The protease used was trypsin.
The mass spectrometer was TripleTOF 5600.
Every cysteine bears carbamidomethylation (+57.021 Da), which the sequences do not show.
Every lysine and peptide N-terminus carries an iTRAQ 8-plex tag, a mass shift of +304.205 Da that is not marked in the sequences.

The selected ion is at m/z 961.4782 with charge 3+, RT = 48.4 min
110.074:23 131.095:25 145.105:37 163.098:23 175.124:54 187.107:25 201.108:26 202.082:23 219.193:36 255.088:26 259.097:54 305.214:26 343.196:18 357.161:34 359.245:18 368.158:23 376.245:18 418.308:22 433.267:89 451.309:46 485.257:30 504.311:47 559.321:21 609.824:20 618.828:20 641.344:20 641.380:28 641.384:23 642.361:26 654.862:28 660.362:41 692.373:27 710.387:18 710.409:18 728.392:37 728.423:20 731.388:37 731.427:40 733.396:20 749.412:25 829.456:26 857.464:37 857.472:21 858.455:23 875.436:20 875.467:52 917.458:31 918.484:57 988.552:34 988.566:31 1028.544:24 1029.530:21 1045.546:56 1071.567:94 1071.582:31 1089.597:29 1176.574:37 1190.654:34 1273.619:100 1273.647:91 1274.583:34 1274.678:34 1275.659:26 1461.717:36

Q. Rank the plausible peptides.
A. QAHSFLTFANSTPMQWATAEALR
Posterior probability: 99%

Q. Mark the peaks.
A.
immonium H	110.074
whole tag	305.214
internal PMQ	357.161
y3	359.245
b1	433.267
b2	504.311
y5	559.321
b8-H2O^2	609.824
b8^2	618.828
y6-H2O	642.361
y6	660.362
b4-H2O	710.387
b4	728.392
b5-H2O	857.464
b5-NH3	858.455
b5	875.467
b6	988.552
y9	1045.546
b7-H2O	1071.582
b7	1089.597
y10	1176.574
y11	1273.647
y13	1461.717

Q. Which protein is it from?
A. Aminotransferase class I/classII large domain-containing protein (Ahy_A08g038286, A0A445BT26), residues 323 to 345; it is shared, with other genes numbering 1.